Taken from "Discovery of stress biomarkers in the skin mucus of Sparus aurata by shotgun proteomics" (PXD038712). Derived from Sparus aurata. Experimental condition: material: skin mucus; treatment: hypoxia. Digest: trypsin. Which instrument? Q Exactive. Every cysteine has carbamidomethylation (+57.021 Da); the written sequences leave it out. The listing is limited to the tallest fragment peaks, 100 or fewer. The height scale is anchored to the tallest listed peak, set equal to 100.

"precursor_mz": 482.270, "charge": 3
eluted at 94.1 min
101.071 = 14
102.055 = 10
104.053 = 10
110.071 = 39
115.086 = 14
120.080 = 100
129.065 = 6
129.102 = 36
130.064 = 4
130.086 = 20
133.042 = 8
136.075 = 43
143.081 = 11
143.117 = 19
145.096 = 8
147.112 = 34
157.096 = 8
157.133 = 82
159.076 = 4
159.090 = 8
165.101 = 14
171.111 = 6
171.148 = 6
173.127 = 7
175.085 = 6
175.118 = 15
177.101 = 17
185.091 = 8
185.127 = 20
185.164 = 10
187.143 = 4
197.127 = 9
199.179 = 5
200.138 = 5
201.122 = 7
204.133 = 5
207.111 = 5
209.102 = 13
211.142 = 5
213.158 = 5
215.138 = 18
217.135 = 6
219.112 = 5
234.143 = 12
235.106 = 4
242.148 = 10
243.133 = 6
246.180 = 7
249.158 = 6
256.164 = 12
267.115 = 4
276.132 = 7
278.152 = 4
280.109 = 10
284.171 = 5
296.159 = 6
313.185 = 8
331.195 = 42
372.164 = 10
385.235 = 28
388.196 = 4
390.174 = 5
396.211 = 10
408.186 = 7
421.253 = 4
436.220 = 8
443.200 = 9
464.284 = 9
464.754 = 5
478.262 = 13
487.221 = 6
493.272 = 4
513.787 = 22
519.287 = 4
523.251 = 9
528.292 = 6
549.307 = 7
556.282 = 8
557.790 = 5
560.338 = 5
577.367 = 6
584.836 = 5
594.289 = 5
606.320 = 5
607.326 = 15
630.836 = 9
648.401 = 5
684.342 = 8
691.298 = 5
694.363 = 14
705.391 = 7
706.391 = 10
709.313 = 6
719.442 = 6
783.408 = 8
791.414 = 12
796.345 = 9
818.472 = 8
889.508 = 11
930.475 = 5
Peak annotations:
- 101.071: imm. Q
- 110.071: imm. H
- 120.080: imm. F
- 129.102: y1-H2O
- 130.086: y1-NH3
- 136.075: imm. Y
- 147.112: y1
- 157.096: y3-H2O++
- 157.133: a2
- 185.091: PS internal
- 185.127: b2
- 207.111: YA-CO internal
- 209.102: AH internal
- 234.143: y2
- 235.106: YA internal
- 242.148: LQ internal
- 313.185: y3-H2O
- 331.195: y3
- 372.164: YAH internal
- 443.200: YAHA internal
- 478.262: y4
- 513.787: y9++
- 528.292: a5
- 549.307: y10++
- 556.282: b5
- 630.836: y11++
- 705.391: y6
- 818.472: y7
- 889.508: y8
Best candidate: AIYAHALQVFPSK
Assignment confidence: 0.99
Mods: none
Explained intensity: 52%
Cleavages seen: 10 of 12
Organism: Sparus aurata